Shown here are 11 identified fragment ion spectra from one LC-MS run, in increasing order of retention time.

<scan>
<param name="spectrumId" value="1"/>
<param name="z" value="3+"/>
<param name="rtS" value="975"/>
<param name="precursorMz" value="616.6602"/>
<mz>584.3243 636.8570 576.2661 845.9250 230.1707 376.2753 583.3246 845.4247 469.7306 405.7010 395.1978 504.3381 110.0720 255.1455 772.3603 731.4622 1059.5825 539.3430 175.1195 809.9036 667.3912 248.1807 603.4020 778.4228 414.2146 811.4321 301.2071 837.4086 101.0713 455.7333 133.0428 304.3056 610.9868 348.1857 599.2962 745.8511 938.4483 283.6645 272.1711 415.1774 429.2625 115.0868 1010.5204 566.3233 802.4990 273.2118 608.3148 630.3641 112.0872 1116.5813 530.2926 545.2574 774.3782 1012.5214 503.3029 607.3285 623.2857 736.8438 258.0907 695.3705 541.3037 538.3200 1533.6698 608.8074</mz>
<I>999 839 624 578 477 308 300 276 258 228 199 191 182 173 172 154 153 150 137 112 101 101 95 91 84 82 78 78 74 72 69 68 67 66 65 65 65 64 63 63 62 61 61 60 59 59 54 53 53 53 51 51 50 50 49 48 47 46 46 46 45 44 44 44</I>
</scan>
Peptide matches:
1) (tmt)-AC(cam)DGRPC(cam)AGAVQK(tmt) 99%
Calculated monoisotopic mass: 1846.9548 Da
Mass error: +2.2 ppm
Intensity explained: 42%
Measured neutral mass: 1846.959 Da
Explained peaks:
- imm. Q, 101.0713
- imm. R-NH3, 112.0872
- imm. C(cam), 133.0428
- whole tag, 230.1707
- a1, 273.2118
- b1, 301.2071
- y1, 376.2753
- b5++, 395.1978
- y2, 504.3381
- y8++, 530.2926
- b3, 576.2661
- y3, 603.4020
- p-NH3+++, 610.9868
- b10++, 623.2857
- y10++, 636.8570
- y5, 731.4622
- b12++, 736.8438
- b5-NH3, 772.3603
- y12++, 774.3782
- y6, 802.4990
- y8, 1059.5825

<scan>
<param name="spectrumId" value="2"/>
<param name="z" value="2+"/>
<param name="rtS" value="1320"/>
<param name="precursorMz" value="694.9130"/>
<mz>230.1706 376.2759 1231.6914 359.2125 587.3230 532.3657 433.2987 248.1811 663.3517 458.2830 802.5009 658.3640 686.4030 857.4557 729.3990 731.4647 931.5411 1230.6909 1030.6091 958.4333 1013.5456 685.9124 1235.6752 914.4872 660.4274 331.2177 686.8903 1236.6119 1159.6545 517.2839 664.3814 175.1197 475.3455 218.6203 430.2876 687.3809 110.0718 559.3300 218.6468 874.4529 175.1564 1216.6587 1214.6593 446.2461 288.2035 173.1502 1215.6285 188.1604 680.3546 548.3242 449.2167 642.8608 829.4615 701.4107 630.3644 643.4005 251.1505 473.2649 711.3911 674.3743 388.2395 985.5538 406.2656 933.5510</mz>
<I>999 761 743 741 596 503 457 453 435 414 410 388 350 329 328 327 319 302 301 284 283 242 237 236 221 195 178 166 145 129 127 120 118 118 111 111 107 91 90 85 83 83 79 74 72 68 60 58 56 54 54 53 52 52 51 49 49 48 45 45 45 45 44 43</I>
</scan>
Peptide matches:
1) (tmt)-EVEAAQGVK(tmt) 99%
Calculated monoisotopic mass: 1387.8077 Da
Mass error: +2.7 ppm
Intensity explained: 61%
Measured neutral mass: 1387.811 Da
Explained peaks:
- whole tag, 230.1706
- a1, 331.2177
- b1, 359.2125
- y1, 376.2759
- a2, 430.2876
- b2, 458.2830
- y2, 475.3455
- y3, 532.3657
- a3, 559.3300
- b3, 587.3230
- a4, 630.3644
- y4-NH3, 643.4005
- b4, 658.3640
- y4, 660.4274
- p-H2O++, 685.9124
- p-NH3++, 686.4030
- b5-H2O, 711.3911
- b5, 729.3990
- y5, 731.4647
- y6, 802.5009
- a6, 829.4615
- b6, 857.4557
- b7, 914.4872
- y7, 931.5411
- a8, 985.5538
- b8, 1013.5456
- y8, 1030.6091

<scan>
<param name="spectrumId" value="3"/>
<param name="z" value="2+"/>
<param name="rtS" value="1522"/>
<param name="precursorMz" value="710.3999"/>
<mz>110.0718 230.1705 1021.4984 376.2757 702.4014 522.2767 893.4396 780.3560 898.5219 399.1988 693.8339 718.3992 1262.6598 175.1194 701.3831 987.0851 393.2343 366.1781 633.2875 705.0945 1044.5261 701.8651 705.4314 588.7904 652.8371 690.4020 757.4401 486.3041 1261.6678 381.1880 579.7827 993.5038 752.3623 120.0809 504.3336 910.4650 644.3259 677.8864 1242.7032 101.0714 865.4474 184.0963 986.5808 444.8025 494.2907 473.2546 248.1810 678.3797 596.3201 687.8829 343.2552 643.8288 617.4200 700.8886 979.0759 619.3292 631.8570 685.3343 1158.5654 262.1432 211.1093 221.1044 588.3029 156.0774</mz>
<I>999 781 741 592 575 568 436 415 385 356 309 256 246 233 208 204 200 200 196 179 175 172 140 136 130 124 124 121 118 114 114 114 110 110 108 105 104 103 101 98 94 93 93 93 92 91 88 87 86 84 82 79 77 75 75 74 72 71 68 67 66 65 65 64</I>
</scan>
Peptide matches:
1) (tmt)-YEPVPNDK(tmt) 95%
Calculated monoisotopic mass: 1418.7811 Da
Mass error: +2.9 ppm
Intensity explained: 30%
Measured neutral mass: 1418.785 Da
Explained peaks:
- whole tag, 230.1705
- y1, 376.2757
- b1, 393.2343
- b2, 522.2767
- b3, 619.3292
- a4, 690.4020
- y4, 702.4014
- b4, 718.3992
- y6, 898.5219
- b7, 1044.5261

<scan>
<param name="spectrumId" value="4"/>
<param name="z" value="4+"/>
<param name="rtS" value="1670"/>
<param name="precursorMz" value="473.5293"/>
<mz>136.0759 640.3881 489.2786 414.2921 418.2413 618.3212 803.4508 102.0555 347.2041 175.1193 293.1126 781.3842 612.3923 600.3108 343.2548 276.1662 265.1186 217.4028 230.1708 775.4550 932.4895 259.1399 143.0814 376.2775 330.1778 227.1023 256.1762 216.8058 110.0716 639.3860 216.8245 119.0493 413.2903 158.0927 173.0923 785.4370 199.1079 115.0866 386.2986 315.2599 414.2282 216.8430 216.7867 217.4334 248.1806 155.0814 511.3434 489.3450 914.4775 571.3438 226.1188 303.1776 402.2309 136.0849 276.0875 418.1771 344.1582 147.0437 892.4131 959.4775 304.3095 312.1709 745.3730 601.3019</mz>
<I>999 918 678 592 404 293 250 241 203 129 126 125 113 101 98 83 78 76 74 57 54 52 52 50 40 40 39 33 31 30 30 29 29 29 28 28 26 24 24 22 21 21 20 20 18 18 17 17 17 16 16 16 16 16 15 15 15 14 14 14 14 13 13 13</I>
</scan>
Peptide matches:
1) (tmt)-LAPEYEAAATRLK(tmt) 90%
Calculated monoisotopic mass: 1890.0980 Da
Mass error: -5.3 ppm
Intensity explained: 59%
From protein: Protein disulfide-isomerase A3 (Pdia3, P11598)
Location: 63-75
Measured neutral mass: 1890.088 Da
Explained peaks:
- imm. E, 102.0555
- internal-AA-CO, 115.0866
- imm. Y, 136.0759
- internal-AA, 143.0814
- internal-AT-H2O, 155.0814
- internal-AT, 173.0923
- internal-PE-CO, 199.1079
- internal-PE, 227.1023
- whole tag, 230.1708
- internal-EY-CO, 265.1186
- internal-EY, 293.1126
- a1, 315.2599
- b1, 343.2548
- y1, 376.2775
- a2, 386.2986
- b2, 414.2921
- b3, 511.3434
- a4, 612.3923
- b4, 640.3881
- a5, 775.4550
- b5-H2O, 785.4370
- b5, 803.4508
- b6-H2O, 914.4775
- b6, 932.4895

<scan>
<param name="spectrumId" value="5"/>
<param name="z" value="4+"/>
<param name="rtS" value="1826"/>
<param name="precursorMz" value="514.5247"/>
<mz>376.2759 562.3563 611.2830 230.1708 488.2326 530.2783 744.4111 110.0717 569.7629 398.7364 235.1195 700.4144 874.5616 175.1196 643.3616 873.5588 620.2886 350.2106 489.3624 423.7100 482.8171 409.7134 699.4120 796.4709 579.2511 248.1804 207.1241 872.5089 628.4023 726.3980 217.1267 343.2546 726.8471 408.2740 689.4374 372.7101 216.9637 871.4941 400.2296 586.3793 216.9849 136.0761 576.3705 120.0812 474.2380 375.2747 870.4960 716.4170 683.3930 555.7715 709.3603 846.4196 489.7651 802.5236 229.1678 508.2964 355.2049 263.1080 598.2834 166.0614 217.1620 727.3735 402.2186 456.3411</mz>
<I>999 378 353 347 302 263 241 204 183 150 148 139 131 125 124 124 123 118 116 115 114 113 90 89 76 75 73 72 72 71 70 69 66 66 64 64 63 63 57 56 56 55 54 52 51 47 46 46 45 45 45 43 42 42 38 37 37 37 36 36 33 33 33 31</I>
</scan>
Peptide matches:
1) (tmt)-VYC(cam)GHEYTVNNLK(tmt) 99%
Calculated monoisotopic mass: 2054.0661 Da
Mass error: +1.8 ppm
Intensity explained: 44%
From protein: Hydroxyacylglutathione hydrolase, mitochondrial (Hagh, A6HCX7)
Location: 218-230
Measured neutral mass: 2054.070 Da
Explained peaks:
- imm. H, 110.0717
- imm. Y, 136.0761
- whole tag, 230.1708
- y1, 376.2759
- b5++, 423.7100
- b6++, 488.2326
- y2, 489.3624
- b7++, 569.7629
- y3-NH3, 586.3793
- b8-H2O++, 611.2830
- b8++, 620.2886
- y4-NH3, 700.4144
- b4, 709.3603
- b10++, 726.8471
- b5, 846.4196
Apparently also in the isolation window: (tmt)-GQDLTPHWK(tmt), charge 3, m/z 513.96; its peaks: b3 530.2783, y2 562.3563, b4 643.3616, y3 699.4120, b5 744.4111, y4 796.4709

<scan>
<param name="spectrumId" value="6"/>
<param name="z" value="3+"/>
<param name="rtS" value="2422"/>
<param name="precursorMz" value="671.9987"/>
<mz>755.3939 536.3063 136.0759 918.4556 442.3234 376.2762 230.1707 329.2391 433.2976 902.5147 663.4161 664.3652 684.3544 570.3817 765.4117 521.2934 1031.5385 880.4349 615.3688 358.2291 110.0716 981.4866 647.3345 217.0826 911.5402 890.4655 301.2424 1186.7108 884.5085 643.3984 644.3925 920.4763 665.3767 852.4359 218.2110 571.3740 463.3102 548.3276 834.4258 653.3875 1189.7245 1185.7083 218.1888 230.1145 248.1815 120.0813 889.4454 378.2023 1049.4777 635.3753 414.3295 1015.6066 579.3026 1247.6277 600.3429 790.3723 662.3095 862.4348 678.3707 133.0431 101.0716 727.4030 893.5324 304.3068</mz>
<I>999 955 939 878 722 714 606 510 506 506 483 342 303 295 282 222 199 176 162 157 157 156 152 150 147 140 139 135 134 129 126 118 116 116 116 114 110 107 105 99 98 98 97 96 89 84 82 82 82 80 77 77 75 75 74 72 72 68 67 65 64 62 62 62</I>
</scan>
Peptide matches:
1) (tmt)-DFSVSSIC(cam)VQEETGAR 90%
Calculated monoisotopic mass: 2012.9676 Da
Mass error: +3.3 ppm
Intensity explained: 10%
From protein: C-type lectin domain family 14 member A (Clec14a, F7FMP6)
Location: 219-234
Measured neutral mass: 2012.974 Da
Explained peaks:
- imm. Q, 101.0716
- imm. F, 120.0813
- imm. C(cam), 133.0431
- whole tag, 230.1707
- b3, 579.3026
- y6, 662.3095
- b4, 678.3707
- y7, 790.3723
- b6-H2O, 834.4258
- b6, 852.4359
- y8, 889.4454
- y9, 1049.4777

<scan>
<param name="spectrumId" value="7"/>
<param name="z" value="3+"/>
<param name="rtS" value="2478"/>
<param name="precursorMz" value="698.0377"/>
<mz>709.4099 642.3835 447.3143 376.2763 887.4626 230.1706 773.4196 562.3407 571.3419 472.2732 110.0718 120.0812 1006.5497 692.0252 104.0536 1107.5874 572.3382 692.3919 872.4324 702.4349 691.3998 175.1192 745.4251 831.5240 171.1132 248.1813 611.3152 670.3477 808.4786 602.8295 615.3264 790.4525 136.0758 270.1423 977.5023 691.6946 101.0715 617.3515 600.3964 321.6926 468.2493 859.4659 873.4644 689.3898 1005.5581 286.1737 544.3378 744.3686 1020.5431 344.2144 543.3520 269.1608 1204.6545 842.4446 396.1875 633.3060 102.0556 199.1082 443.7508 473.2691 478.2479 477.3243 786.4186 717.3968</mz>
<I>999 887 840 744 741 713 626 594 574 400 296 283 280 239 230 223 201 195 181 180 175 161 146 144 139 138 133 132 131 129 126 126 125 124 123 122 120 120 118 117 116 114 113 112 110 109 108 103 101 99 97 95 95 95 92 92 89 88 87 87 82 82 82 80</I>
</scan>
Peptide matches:
1) (tmt)-EQQEQLSFQQTLIDR 90%
Calculated monoisotopic mass: 2091.0799 Da
Mass error: +5.4 ppm
Intensity explained: 19%
Measured neutral mass: 2091.091 Da
Explained peaks:
- imm. Q, 101.0715
- imm. E, 102.0556
- imm. F, 120.0812
- y1, 175.1192
- whole tag, 230.1706
- b3, 615.3264
- y5, 617.3515
- p-H2O+++, 692.0252
- b4, 744.3686
- y6, 745.4251
- b5, 872.4324
- y7, 873.4644
- y8, 1020.5431
- y9, 1107.5874

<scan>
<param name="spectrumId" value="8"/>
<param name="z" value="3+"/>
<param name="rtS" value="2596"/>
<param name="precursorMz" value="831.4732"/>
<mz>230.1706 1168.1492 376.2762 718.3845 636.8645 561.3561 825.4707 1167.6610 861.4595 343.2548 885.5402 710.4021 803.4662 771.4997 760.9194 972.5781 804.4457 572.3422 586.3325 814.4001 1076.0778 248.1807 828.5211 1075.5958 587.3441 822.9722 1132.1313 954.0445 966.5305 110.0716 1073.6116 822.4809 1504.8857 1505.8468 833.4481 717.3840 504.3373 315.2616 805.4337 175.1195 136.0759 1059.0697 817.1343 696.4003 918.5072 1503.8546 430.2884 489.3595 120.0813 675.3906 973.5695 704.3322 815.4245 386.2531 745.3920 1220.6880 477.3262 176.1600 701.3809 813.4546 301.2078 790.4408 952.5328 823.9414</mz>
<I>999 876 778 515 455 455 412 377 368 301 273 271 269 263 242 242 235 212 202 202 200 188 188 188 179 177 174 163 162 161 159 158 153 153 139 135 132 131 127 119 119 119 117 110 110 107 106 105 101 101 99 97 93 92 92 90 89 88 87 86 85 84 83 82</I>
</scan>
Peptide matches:
1) (tmt)-LNEAK(tmt)EEFTSGGPLGQK(tmt) 99%
Calculated monoisotopic mass: 2491.3891 Da
Mass error: +3.5 ppm
Intensity explained: 56%
From protein: Platelet-activating factor acetylhydrolase IB subunit alpha (Pafah1b1, P63004)
Location: 72-88
Measured neutral mass: 2491.398 Da
Explained peaks:
- imm. F, 120.0813
- whole tag, 230.1706
- a1, 315.2616
- b1, 343.2548
- y1, 376.2762
- y5++, 386.2531
- y2, 504.3373
- y3, 561.3561
- b6++, 572.3422
- b3, 586.3325
- b7++, 636.8645
- b8-H2O++, 701.3809
- b8++, 710.4021
- b9++, 760.9194
- y5, 771.4997
- b10++, 804.4457
- b11-H2O++, 823.9414
- p-H2O+++, 825.4707
- y6, 828.5211
- b12++, 861.4595
- y7, 885.5402
- y13++, 918.5072
- y14++, 954.0445
- b14++, 966.5305
- y8, 972.5781
- b16++, 1059.0697
- y9, 1073.6116
- y16++, 1075.5958
- y10, 1220.6880

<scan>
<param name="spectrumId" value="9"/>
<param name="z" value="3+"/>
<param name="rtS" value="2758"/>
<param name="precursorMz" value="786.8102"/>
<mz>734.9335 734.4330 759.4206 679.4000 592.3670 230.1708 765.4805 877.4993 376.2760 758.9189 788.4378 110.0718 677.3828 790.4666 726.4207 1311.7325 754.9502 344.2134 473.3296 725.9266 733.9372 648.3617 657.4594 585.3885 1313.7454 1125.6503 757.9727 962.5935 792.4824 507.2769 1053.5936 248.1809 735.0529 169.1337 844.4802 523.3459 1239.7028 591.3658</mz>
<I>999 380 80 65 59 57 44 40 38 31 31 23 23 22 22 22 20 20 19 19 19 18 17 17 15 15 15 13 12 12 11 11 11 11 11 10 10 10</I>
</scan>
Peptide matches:
1) (tmt)-LSAM(ox)PVPFTPELK(tmt)PK(tmt) 90%
Calculated monoisotopic mass: 2357.4001 Da
Mass error: +3.7 ppm
Intensity explained: 10%
Measured neutral mass: 2357.409 Da
Explained peaks:
- whole tag, 230.1708
- y1, 376.2760
- y2, 473.3296
- y6++, 585.3885
- b4, 648.3617
- y9++, 757.9727
- p-CH4SO+++, 765.4805
- b6, 844.4802
- b9-CH4SO, 1125.6503

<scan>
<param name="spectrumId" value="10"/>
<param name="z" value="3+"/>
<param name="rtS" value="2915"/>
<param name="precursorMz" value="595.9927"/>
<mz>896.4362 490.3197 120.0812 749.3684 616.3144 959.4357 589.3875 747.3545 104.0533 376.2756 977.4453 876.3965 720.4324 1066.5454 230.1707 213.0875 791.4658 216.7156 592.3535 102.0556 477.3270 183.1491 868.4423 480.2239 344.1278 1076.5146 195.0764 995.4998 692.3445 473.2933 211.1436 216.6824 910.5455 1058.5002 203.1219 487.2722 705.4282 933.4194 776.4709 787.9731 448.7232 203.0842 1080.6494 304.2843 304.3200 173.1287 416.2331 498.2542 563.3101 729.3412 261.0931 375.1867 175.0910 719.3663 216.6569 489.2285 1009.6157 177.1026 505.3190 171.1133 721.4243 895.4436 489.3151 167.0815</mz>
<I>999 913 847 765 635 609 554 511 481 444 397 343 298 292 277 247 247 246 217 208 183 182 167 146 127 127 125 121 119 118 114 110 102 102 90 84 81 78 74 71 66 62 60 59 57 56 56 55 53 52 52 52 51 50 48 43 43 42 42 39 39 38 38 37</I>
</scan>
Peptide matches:
1) (tmt)-GEFEGFVAMVNK(tmt) 99%
Calculated monoisotopic mass: 1784.9537 Da
Mass error: +1.4 ppm
Intensity explained: 55%
Measured neutral mass: 1784.956 Da
Explained peaks:
- imm. E, 102.0556
- imm. M, 104.0533
- imm. F, 120.0812
- internal-VA, 171.1133
- internal-AM-CO, 175.0910
- internal-AM, 203.0842
- whole tag, 230.1707
- y1, 376.2756
- b2, 416.2331
- y2-NH3, 473.2933
- y2, 490.3197
- b3, 563.3101
- y3, 589.3875
- b4, 692.3445
- y4, 720.4324
- b5, 749.3684
- y5, 791.4658
- a6, 868.4423
- b6, 896.4362
- b7, 995.4998
- b8, 1066.5454

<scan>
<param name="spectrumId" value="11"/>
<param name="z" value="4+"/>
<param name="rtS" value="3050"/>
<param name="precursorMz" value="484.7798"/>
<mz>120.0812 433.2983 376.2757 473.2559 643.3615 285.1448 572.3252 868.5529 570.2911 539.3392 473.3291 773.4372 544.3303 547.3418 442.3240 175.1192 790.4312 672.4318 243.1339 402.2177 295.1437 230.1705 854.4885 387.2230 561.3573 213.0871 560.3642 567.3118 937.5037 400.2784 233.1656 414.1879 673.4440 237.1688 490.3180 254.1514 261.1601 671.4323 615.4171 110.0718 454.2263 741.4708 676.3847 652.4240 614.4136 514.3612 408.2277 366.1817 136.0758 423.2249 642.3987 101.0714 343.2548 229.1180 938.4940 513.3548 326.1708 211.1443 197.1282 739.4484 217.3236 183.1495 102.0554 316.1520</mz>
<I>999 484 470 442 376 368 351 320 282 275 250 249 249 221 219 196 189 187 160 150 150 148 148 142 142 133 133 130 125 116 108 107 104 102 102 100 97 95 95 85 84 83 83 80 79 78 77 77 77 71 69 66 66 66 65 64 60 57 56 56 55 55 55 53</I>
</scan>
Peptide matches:
1) (tmt)-GDAVAFFILPDQGK(tmt) 99%
Calculated monoisotopic mass: 1935.0871 Da
Mass error: +1.5 ppm
Intensity explained: 53%
From protein: Serpin family A member 4 (Serpina4, A0ABK0LIE8)
Location: 299-312
Measured neutral mass: 1935.090 Da
Explained peaks:
- imm. Q, 101.0714
- imm. F, 120.0812
- internal-LP-CO, 183.1495
- internal-LP, 211.1443
- internal-PD, 213.0871
- whole tag, 230.1705
- internal-FI-CO, 233.1656
- internal-FI, 261.1601
- internal-FF, 295.1437
- internal-LPD, 326.1708
- internal-AFF, 366.1817
- y1, 376.2757
- y5++, 387.2230
- b2, 402.2177
- internal-FFI, 408.2277
- y2, 433.2983
- b3, 473.2559
- y3-NH3, 544.3303
- y3, 561.3573
- b4, 572.3252
- b5, 643.3615
- y4, 676.3847
- y5, 773.4372
- b6, 790.4312
- b7, 937.5037

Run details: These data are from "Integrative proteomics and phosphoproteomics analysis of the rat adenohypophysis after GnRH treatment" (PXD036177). organism=Rattus norvegicus. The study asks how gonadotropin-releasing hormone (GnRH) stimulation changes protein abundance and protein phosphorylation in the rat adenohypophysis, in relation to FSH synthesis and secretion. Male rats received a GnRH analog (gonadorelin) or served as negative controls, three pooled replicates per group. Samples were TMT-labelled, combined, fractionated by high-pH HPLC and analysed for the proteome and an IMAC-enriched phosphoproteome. Sample conditions: material: adenohypophysis; multiplexed conditions: negative control and GnRH (gonadorelin) treated. Digestion protease: trypsin. How were the spectra acquired? On Q Exactive HF, using HCD.